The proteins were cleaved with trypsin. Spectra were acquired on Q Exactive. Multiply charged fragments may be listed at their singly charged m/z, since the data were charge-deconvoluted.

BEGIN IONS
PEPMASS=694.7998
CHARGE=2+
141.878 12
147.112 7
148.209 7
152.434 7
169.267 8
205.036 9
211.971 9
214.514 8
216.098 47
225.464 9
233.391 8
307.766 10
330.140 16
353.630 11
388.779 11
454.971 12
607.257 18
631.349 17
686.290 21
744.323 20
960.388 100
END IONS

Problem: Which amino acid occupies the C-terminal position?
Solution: K = lysine.

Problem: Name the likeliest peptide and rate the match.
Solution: TNNVSEHEDTDK - almost certain, 99%

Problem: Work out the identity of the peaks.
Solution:
* 147.112 = y(1)
* 216.098 = b(2)
* 330.140 = b(3)
* 607.257 = y(5)
* 686.290 = precursor-NH3++
* 744.323 = y(6)
* 960.388 = y(8)

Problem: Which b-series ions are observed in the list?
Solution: b2 and b3.